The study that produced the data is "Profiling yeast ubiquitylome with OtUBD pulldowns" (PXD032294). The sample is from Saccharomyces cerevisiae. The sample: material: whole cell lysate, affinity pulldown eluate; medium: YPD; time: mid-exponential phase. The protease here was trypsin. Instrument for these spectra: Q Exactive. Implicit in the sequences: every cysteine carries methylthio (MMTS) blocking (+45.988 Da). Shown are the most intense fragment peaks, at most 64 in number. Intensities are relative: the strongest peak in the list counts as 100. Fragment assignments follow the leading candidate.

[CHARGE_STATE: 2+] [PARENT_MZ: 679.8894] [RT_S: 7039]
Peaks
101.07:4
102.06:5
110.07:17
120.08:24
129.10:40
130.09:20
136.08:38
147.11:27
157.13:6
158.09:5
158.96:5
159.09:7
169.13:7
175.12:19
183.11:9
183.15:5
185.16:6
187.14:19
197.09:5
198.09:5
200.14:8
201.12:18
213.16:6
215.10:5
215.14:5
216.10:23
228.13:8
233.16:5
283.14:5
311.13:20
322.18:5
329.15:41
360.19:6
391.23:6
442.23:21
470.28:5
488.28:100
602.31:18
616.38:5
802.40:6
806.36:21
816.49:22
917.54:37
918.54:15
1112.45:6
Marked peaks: 147.11 is y1 +K, 391.23 is y3 +PF, 488.28 is y4 +P, 616.38 is y5 +K, 816.49 is y7 +SL, 917.54 is y8 +T, 215.10 is b2 +(ac)-AT, 329.15 is b3 +N, 442.23 is b4 +L, 129.10 is y1-18, 130.09 is y1-17, 470.28 is y4-18, 197.09 is b2-18, 311.13 is b3-18, 183.11 is int. SL-18, 187.14 is int. LT-28, 198.09 is int. TN-18, 200.14 is int. NL-28, 201.12 is int. SL, 215.14 is int. LT, 216.10 is int. TN, 228.13 is int. NL, 120.08 is imm. F
Top hit: (ac)-ATNLTSLKPPFK
Certainty: very strong, 99%
Mods: acetylation on the N-terminus; Formula: C63H103N15O18; Explained intensity: 68%; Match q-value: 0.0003; Protein's organism: Saccharomyces cerevisiae; Precursor neutral mass: 1357.764 Da; Stretches of unproven order: A1-T2, S6-L7, P10-F11